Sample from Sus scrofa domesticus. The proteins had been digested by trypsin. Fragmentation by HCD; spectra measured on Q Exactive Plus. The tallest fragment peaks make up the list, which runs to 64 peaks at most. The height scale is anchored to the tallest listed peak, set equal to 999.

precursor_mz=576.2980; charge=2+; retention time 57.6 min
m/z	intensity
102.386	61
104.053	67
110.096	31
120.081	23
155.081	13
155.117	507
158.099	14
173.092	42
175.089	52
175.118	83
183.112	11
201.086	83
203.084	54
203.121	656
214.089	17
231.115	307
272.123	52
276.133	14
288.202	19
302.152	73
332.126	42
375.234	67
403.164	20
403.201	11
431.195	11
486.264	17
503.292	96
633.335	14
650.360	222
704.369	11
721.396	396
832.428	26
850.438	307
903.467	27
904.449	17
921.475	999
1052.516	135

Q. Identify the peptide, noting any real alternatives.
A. VMAEAFQSLR
ID confidence: almost certain, 99%

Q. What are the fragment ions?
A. y8 at 921.475; a2 at 203.121; y6 at 721.396; y7 at 850.438; b2 at 231.115; y5 at 650.360; y9 at 1052.516; y4 at 503.292; y1 at 175.118; AE internal at 201.086; b3 at 302.152; imm. M at 104.053; y3 at 375.234; MA internal at 203.084; AEA internal at 272.123; MA-28 internal at 175.089; MAE internal at 332.126; AE-28 internal at 173.092; y8-18 at 903.467; y7-18 at 832.428; imm. F at 120.081; MAEA internal at 403.164; y2 at 288.202; y8-17 at 904.449; y4-17 at 486.264; FQ internal at 276.133; y5-17 at 633.335; y6-17 at 704.369; b4 at 431.195; a4 at 403.201